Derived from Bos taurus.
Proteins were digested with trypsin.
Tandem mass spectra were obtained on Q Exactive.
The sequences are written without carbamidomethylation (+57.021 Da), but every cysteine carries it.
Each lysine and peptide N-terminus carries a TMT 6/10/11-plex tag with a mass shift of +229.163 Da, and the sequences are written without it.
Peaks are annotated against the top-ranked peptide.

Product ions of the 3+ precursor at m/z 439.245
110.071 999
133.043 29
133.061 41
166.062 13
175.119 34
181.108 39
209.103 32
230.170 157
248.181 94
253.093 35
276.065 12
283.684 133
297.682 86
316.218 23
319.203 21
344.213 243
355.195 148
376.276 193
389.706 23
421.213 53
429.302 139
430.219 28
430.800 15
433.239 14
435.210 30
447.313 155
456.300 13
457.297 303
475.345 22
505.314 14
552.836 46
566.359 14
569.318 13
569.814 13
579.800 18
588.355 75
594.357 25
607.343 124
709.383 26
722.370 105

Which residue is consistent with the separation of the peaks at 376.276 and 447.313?
Gap 71.037: alanine (A), residue mass 71.037.

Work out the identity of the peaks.
ion	m/z
y(1) +K	376.276
y(2) +A	447.313
y(3) +C	607.343
y(4) +D	722.370
y(5)++ +H	430.219
b(1) +N	344.213
b(2) +I	457.297
b(3) +H	594.357
b(3)++	297.682
b(4) +D	709.383
b(4)++	355.195
b(5)++ +C	435.210
y(5)-H2O++	421.213
a(1)	316.218
a(2)	429.302
a(3)	566.359
parent-H2O+++	433.239
int(HD)	253.093
int(DC)	276.065
immonium H	110.071
immonium C(cam)	133.043
tag ion	230.170

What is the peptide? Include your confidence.
NIHDCAK
Match probability: 0.99

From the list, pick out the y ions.
y1, y2, y3, y4 and y5.